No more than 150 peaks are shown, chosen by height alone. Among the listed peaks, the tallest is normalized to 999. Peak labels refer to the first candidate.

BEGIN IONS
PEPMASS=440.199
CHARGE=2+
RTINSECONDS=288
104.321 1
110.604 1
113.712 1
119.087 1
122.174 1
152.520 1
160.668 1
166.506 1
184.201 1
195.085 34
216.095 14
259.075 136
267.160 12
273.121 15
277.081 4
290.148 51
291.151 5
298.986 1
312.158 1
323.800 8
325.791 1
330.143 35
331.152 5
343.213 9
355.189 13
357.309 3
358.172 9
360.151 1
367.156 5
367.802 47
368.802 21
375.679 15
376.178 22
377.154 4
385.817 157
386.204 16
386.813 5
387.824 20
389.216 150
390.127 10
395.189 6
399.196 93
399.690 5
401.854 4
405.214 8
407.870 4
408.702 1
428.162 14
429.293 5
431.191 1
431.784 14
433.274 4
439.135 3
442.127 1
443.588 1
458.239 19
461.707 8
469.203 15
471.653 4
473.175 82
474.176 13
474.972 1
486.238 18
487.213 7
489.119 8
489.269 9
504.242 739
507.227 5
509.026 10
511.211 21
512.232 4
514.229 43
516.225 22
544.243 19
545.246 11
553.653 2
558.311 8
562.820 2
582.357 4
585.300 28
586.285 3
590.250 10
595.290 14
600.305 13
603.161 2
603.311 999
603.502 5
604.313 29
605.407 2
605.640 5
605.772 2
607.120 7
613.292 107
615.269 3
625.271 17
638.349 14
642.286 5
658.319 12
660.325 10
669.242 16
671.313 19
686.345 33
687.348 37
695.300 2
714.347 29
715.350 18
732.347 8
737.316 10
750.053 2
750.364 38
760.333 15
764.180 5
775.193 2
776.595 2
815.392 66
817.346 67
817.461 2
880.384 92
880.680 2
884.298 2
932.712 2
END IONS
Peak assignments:
mz,ion
290.148,y2 +DR
389.216,y3 +V
504.242,y4 +D
603.311,y5 +V
375.679,y6++ +M(ox)
277.081,b2 +EM(ox)
590.250,b5 +VDV
273.121,y2-NH3
486.238,y4-H2O
487.213,y4-NH3
585.300,y5-H2O
586.285,y5-NH3
686.345,y6-CH4SO
732.347,y6-H2O
259.075,b2-H2O
312.158,b3-CH4SO
473.175,b4-H2O
431.191,p-H2O++
291.151,y2 13C
474.176,b4-H2O 13C
604.313,y5 13C
Peptide matches:
  EM(ox)VDVDR	near certain
PTMs: oxidation on M2; Chemical formula: C34H58N10O15S; Explained intensity: 61%; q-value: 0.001; Order not shown by the fragments: D6-R7

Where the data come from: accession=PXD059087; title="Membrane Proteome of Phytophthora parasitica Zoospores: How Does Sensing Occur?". organism=Phytophthora nicotianae. Recorded for this sample: material: zoospore cell body membrane fraction; time: zoospore stage; medium: V8 liquid medium, then 2% water agar for 7 days, zoospores released in water; extract: membrane-enriched (Mem-PER), SDS-PAGE gel band in-gel tryptic digest. The digest was prepared with trypsin. The data come from timsTOF Pro.